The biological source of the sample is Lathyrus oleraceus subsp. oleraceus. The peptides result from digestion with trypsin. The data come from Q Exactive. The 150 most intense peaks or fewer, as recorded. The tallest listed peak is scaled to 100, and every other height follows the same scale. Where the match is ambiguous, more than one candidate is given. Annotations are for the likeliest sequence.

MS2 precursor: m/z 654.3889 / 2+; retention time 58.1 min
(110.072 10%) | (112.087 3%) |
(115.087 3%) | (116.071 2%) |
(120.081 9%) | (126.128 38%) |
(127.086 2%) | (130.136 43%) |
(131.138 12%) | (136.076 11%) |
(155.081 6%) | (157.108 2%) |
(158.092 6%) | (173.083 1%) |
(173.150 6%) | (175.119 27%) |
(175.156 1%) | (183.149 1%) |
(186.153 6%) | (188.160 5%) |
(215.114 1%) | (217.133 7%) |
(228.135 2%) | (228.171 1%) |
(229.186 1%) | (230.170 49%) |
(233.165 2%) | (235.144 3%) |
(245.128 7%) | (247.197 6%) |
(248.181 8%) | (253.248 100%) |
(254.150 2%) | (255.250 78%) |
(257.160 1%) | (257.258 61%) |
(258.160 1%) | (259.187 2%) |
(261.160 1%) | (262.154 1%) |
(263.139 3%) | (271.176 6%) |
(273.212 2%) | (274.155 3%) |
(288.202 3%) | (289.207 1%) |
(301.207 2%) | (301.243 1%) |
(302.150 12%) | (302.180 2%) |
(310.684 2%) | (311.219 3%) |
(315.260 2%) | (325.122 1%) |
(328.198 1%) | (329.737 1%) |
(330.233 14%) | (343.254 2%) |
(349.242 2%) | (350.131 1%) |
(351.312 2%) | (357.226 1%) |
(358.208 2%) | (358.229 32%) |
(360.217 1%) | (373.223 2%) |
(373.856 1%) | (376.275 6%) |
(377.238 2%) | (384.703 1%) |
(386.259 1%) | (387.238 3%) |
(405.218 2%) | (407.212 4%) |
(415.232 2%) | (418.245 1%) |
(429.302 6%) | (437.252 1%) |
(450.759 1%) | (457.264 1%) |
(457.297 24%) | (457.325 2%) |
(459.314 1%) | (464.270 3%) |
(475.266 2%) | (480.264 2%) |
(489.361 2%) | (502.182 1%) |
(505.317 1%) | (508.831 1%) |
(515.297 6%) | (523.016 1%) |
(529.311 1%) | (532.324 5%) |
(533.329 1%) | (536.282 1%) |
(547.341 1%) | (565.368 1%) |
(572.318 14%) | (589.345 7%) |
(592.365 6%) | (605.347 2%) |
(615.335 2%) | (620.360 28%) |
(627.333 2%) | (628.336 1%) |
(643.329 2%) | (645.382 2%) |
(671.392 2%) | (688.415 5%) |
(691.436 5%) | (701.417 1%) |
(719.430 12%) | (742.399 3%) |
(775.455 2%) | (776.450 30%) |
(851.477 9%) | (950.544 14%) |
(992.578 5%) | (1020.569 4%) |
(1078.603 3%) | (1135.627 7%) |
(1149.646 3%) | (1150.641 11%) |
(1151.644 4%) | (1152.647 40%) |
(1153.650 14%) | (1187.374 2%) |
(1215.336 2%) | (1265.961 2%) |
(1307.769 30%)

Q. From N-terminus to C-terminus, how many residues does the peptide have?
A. 9 residues.

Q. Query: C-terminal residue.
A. Residue: arginine (R).

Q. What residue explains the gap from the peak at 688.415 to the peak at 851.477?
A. The gap equals 163.062 and corresponds to tyrosine (Y), which has a residue mass of 163.063.

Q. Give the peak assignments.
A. 175.119 -> y1, 288.202 -> y2, 532.324 -> y4, 589.345 -> y5, 688.415 -> y6, 851.477 -> y7, 950.544 -> y8, 358.229 -> b1, 457.297 -> b2, 620.360 -> b3, 719.430 -> b4, 776.450 -> b5, 1020.569 -> b7, 157.108 -> y1-18, 158.092 -> y1-17, 271.176 -> y2-17, 418.245 -> y3-17, 515.297 -> y4-17, 572.318 -> y5-17, 671.392 -> y6-17, 701.417 -> b4-18, 330.233 -> a1, 429.302 -> a2, 592.365 -> a3, 691.436 -> a4, 992.578 -> a7, 645.382 -> p-18^2+, 1307.769 -> p, 254.150 -> internal VGP, 302.150 -> internal GPF, 415.232 -> internal GPFL, 112.087 -> Imm-R-17, 120.081 -> Imm-F, 136.076 -> Imm-Y, 230.170 -> intact tag, 126.128 -> reporter, 130.136 -> reporter, 131.138 -> reporter, 289.207 -> y2 isotope, 533.329 -> y4 isotope

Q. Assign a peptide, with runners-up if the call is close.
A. [+229.1629]-QVYVGPFLR
Chance of being right: 99%

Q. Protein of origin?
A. Polyadenylate-binding protein (KIW84_073253, A0A9D4VN47, Pisum sativum), residues 195 to 203.